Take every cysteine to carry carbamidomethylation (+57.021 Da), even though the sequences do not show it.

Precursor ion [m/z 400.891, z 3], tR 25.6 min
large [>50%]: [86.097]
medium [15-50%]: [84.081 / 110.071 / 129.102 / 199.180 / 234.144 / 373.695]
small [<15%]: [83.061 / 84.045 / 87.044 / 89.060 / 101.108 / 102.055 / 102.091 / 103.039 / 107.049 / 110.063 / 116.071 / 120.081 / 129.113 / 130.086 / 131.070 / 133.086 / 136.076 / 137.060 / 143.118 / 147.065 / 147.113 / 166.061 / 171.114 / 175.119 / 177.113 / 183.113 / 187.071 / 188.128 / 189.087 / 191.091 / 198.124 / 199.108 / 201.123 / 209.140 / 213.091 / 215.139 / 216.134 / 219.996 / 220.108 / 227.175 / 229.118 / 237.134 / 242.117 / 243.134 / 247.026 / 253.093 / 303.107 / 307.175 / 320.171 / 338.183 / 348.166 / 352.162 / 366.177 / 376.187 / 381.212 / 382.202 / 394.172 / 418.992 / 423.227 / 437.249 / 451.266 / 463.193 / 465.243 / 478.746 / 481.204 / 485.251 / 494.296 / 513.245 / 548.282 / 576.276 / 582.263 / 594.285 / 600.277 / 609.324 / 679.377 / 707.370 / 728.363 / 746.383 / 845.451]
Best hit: LLEVHDIFSK (near certain, 99%)
Modifications: none | Chemical formula: C56H89N13O16 | Calculated monoisotopic mass: 1199.6550 Da | Share of listed intensity explained: 77% | Bond coverage: 8 of 9 | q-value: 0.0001 | Taxon: Saccharomyces cerevisiae | Order not fixed by the main ion series: none
Interpreted peaks: {"imm. L/I": 86.10, "imm. H": 110.07, "imm. K-NH3": 84.08, "y1-H2O": 129.10, "y6++": 373.70, "a2": 199.18, "y2": 234.14, "internal HD": 253.09, "y1": 147.11, "imm. F": 120.08, "internal LE": 243.13, "internal LE-CO": 215.14, "internal EV-CO": 201.12, "y1-NH3": 130.09, "y5": 609.32, "internal EVH": 366.18, "y6": 746.38, "internal EVH-H2O": 348.17, "y3": 381.21, "internal VHD": 352.16, "y4": 494.30, "y2-H2O": 216.13, "y8-H2O++": 478.75, "internal HDIF": 513.25, "internal EVHD": 481.20, "internal VH": 237.13, "internal EV": 229.12, "imm. E": 102.06, "internal VHDI": 465.24, "y7++": 423.23, "b2": 227.18, "y7": 845.45, "b6": 707.37, "internal VH-CO": 209.14, "imm. E-H2O": 84.05, "internal DIF": 376.19, "imm. K": 101.11, "a6": 679.38}

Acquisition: The sample analysed here came from Saccharomyces cerevisiae. Sample conditions: strain: BY4741; material: anti-HA immunoprecipitate of cell lysate; genotype: rub1 deletion expressing HA-tagged yeast Rub1; treatment: anti-HA immunoprecipitation; medium: YPD; extract: in-gel tryptic digest. The protease used was trypsin. MS2 spectra: HCD, acquired on Q Exactive HF.